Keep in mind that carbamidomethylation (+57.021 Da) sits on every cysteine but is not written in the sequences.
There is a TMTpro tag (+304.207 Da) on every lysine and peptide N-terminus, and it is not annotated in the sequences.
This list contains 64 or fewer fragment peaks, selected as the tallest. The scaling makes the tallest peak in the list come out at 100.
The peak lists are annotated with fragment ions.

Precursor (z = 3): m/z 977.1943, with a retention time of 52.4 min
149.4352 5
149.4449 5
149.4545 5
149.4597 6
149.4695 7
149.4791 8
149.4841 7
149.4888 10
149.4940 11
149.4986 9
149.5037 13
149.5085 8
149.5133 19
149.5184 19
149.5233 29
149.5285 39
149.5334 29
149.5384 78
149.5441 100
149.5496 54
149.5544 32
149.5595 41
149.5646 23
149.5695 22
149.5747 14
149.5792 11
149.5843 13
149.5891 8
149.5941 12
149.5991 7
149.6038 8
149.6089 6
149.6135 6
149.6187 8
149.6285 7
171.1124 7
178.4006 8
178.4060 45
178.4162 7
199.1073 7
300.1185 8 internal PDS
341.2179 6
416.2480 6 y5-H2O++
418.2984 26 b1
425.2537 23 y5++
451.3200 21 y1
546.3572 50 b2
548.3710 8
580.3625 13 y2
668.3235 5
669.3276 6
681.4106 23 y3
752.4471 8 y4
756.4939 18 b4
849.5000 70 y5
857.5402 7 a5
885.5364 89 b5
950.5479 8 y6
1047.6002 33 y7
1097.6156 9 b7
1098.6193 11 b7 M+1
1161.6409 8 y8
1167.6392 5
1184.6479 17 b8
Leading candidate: IQPLEPDSPTGLSENPTPATEK
Probability: 99%
Mods: only the fixed ones
Molecular formula: C116[13C]14H211N27[15N]4O44
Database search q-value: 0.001
From protein: Zinc finger and BTB domain-containing protein 21 (ZBTB21, Q9ULJ3)
Protein positions: 996-1017
Organism: Homo sapiens
Neutral mass: 2928.561 Da
Stretches of unproven order: P3-L4, P6-D7, P9-E14

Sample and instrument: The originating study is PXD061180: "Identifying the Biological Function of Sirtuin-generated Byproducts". Sampled organism(s): Homo sapiens. Conditions of this sample: strain: HCT116; material: cell lysate; extract: soluble fraction after 48-58 °C heat gradient; multiplexed treatments: water control, O-acetyl-ADP-ribose, ADP-ribose, nicotinamide, NAD, AMP (1 mM each). The digest was prepared with trypsin. Instrument: Orbitrap Fusion Lumos (fragmentation by HCD).